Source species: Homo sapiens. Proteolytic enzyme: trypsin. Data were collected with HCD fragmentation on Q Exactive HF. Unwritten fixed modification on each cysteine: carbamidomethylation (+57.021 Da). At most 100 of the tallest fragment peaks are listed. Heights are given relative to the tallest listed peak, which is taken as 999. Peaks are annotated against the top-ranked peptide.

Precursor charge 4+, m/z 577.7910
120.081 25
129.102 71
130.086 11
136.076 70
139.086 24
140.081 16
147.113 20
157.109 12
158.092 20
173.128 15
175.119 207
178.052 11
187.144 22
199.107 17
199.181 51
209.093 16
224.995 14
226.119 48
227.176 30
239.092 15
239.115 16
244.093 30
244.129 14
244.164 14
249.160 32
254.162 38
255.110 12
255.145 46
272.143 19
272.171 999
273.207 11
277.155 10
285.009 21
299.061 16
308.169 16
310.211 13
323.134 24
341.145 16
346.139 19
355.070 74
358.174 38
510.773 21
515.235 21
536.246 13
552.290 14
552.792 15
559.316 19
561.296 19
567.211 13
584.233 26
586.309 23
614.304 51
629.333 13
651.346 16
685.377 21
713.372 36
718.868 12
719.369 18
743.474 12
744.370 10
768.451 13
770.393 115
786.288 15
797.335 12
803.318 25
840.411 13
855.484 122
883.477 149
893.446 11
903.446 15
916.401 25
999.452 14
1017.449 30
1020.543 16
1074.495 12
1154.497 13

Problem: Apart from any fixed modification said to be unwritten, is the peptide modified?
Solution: None.

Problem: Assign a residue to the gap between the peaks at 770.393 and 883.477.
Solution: A residue mass of 113.084, that of leucine or isoleucine (L/I), matches the observed gap of 113.084.

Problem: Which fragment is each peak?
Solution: y1 +R at 175.119, y2 +P at 272.171, y5 +NKD at 629.333, y6 +D at 744.370, b4 at 515.235, b5 +V at 614.304, b6 +V at 713.372, b7 +G at 770.393, b8 +I at 883.477, b9 +H at 1020.543, b9^2 at 510.773, b10^2 +T at 561.296, b13^2 +ISD at 718.868, b15^2 +QD at 840.411, y1-H2O at 157.109, y1-NH3 at 158.092, y2-H2O at 254.162, y2-NH3 at 255.145, b2-NH3 at 255.110, b10-H2O^2 at 552.290, a5 at 586.309, a6 at 685.377, a8 at 855.484, internal HT at 239.115, internal DQ at 244.093, internal KD at 244.129, internal GIH at 308.169, internal DNK at 358.174, b10-H2O^2 isotope at 552.792, b13^2 isotope at 719.369

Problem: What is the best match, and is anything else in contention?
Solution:
  DRGWVVGIHTISDQDNKDPR, probability 0.99

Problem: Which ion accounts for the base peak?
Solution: The peak at m/z 272.171 is assigned to y2, which represents the last 2 residues (PR), charge 1+.

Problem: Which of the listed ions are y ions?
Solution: y1, y2, y5 and y6.